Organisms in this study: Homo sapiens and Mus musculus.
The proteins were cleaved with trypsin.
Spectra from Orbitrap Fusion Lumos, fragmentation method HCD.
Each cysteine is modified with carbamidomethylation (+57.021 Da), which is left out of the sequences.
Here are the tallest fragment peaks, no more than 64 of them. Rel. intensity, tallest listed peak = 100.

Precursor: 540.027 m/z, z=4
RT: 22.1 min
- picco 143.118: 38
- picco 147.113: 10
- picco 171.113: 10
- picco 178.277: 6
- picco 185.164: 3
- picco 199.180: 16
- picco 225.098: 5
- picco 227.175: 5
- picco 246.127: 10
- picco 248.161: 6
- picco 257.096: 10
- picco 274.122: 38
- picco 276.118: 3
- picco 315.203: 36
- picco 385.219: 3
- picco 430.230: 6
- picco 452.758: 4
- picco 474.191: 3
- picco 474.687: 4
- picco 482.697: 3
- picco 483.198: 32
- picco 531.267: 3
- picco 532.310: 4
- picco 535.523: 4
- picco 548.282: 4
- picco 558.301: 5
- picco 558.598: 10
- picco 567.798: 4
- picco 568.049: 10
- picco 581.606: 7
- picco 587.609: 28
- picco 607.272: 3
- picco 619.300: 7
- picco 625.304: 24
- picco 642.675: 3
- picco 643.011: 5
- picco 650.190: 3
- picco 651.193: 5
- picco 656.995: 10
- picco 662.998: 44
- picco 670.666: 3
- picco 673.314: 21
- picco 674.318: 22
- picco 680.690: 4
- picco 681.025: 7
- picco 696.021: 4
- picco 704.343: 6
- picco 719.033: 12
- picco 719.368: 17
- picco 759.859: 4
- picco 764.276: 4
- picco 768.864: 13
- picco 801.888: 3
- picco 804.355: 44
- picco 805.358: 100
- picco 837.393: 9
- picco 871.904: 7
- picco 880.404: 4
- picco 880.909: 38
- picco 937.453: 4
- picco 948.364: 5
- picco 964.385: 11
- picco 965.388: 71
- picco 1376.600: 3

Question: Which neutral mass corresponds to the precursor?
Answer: 2156.079 Da = 4 × (m/z − 1.00728).

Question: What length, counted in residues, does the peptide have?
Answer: It has 18 residues.

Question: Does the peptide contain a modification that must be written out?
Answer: Modifications to report: none.

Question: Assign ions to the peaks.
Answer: 143.118 (a2), 147.113 (y1), 171.113 (b2), 248.161 (y2), 385.219 (y3), 535.523 (precursor-H2O^4+), 548.282 (y4), 558.598 (y13^3+), 587.609 (y14^3+), 625.304 (y15^3+), 662.998 (y16^3+), 696.021 (y17^3+), 704.343 (y11^2+), 759.859 (y12-H2O^2+), 768.864 (y12^2+), 837.393 (y13^2+), 871.904 (y14-H2O^2+), 880.909 (y14^2+), 937.453 (y15^2+)

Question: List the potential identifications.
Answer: AVIISHECTRTQNVYHTK (0.99)
Likely interfering peptide: ICMNEDPAK (2+), giving 274.122 (b2), 315.203 (y3), 430.230 (y4), 673.314 (y6), 804.355 (y7), 964.385 (y8)